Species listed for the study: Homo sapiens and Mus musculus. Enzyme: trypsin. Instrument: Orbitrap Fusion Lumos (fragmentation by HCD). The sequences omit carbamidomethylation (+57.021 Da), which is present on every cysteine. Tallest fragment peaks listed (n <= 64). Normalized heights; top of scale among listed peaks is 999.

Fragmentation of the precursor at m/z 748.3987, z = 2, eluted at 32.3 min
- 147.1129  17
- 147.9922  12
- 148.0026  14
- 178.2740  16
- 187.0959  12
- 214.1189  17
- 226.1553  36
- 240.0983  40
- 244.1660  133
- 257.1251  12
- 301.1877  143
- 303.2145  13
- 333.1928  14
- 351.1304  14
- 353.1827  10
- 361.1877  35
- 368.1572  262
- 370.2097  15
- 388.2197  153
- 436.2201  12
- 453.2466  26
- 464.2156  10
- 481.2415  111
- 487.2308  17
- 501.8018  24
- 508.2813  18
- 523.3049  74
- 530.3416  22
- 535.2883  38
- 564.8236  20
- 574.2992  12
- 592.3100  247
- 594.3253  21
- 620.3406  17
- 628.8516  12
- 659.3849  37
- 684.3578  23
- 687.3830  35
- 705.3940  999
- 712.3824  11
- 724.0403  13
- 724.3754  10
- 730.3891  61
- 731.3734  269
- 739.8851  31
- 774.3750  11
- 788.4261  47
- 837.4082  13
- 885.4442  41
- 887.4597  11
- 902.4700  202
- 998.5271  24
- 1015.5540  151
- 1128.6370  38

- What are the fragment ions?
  [(147.1129, "y1 +K"), (303.2145, "y2 +R"), (530.3416, "y4 +NL"), (659.3849, "y5 +E"), (788.4261, "y6 +E"), (902.4700, "y7 +N"), (1015.5540, "y8 +L"), (508.2813, "y8^2"), (1128.6370, "y9 +L"), (564.8236, "y9^2"), (628.8516, "y10^2 +Q"), (240.0983, "b2 +[-17.0265]-QQ"), (368.1572, "b3 +Q"), (481.2415, "b4 +L"), (594.3253, "b5 +L"), (837.4082, "b7 +NE"), (885.4442, "y7-NH3"), (998.5271, "y8-NH3"), (620.3406, "y10-NH3^2"), (351.1304, "b3-NH3"), (464.2156, "b4-NH3"), (453.2466, "a4"), (739.8851, "prec-NH3^2"), (370.2097, "int. QQL")]

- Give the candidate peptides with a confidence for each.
  [-17.0265]-QQQLLNEENLRK, very strong, 99%

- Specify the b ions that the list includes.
  b2, b3, b4, b5 and b7.

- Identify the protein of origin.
  ATPase family AAA domain-containing protein 3A (ATAD3A, Q9NVI7, Homo sapiens), residues 147 to 158; the same sequence is also encoded elsewhere (other genes: 2).

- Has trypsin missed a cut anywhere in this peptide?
  1, namely after R11.

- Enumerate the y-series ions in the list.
  y1, y2, y4, y5, y6, y7, y8, y9 and y10.